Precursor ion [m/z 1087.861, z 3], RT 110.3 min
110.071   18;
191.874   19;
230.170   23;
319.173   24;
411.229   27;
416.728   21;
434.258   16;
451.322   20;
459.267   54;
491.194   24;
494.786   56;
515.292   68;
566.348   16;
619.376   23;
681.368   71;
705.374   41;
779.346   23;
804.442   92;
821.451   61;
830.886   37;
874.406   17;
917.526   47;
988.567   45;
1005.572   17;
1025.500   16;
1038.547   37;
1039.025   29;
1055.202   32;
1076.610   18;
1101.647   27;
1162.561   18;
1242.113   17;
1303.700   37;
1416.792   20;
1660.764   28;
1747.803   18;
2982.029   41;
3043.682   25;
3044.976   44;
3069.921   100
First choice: (+304.21)-EVGDVIALSDISPSGAADHSQEPS(+79.97)PVGSR - 0.99
Matched intensity: 52%
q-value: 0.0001
Protein: Protein Aster-A (Gramd1a, Q8VEF1)
Organism: Mus musculus
Precursor neutral mass: 3260.561 Da
Fragment annotation:
110.071 H immonium
319.173 y3
434.258 b1
515.292 y5
681.368 y7-H3PO4
705.374 b4
779.346 y7
804.442 b5
830.886 y17-H3PO4^2+
874.406 y18-H3PO4^2+
917.526 b6
988.567 b7
1025.500 y10-H3PO4
1055.202 precursor-H3PO4^3+
1101.647 b8
1162.561 y11-H3PO4
1242.113 b22^2+
1303.700 b10
1416.792 b11
1660.764 y17-H3PO4
1747.803 y18-H3PO4

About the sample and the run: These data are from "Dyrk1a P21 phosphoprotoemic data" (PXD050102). The biological material was derived from Mus musculus. The digesting enzyme was trypsin. Fragmentation by HCD; spectra measured on Orbitrap Fusion.